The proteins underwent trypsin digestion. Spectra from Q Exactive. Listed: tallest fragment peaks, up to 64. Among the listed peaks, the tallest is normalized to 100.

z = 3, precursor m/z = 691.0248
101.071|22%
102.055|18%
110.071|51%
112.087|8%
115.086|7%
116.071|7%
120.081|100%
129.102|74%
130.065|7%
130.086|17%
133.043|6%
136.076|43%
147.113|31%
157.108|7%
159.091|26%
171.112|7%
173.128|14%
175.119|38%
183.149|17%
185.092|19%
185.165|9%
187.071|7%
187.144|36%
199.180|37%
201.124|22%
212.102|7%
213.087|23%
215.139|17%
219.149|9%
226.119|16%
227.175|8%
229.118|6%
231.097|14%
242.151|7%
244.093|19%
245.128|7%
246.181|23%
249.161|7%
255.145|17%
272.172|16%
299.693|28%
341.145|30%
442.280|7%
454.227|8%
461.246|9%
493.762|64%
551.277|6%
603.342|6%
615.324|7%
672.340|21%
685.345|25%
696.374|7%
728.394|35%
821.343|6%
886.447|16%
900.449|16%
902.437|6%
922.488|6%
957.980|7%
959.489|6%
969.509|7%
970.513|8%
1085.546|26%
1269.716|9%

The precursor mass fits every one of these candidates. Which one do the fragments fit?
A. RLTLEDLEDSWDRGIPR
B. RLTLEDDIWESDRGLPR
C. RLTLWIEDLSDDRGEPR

Choose A, RLTLEDLEDSWDRGIPR.

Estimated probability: 99%
Labelled peaks: 102.06 -> Imm-E, 112.09 -> Imm-R-17, 157.11 -> y1-18, 159.09 -> Imm-W, 175.12 -> y1, 255.15 -> y2-17, 272.17 -> y2, 299.69 -> y5^2, 442.28 -> y4, 493.76 -> y8^2, 551.28 -> y9^2, 672.34 -> y11^2, 685.35 -> prec-17^3, 696.37 -> y6-17, 728.39 -> b6, 900.45 -> b15^2, 957.98 -> y16^2, 970.51 -> b8, 1085.55 -> b9